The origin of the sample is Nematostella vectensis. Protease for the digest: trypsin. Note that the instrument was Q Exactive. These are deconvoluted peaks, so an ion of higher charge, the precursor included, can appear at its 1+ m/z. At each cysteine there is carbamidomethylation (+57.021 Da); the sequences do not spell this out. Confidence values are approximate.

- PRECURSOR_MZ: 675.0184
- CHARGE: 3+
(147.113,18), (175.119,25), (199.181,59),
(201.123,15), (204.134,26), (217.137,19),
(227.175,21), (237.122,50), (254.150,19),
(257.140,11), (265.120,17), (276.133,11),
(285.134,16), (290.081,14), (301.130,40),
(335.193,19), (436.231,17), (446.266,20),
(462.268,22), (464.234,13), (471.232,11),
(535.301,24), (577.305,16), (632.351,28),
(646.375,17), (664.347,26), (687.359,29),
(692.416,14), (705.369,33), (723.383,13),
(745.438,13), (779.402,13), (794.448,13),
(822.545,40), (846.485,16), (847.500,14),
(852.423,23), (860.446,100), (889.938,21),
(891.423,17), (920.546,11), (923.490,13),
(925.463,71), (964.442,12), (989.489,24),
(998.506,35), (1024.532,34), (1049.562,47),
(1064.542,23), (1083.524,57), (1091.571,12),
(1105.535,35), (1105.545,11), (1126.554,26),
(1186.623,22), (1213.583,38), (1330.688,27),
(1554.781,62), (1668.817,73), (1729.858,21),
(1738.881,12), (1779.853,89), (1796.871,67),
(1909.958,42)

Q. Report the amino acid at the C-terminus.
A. The residue is arginine (R).

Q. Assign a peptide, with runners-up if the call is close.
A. ILQNDILSHEPSVDSLSR - 0.99

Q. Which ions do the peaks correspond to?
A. 175.119 [y1], 199.181 [a2], 227.175 [b2], 462.268 [y4], 860.446 [y8], 889.938 [y16-H2O++], 989.489 [y9], 1126.554 [y10], 1213.583 [y11], 1554.781 [y14], 1668.817 [y15], 1779.853 [y16-NH3], 1796.871 [y16], 1909.958 [y17]

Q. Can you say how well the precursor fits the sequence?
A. The mass error is -2.4 ppm, as the calculated m/z is 675.0200.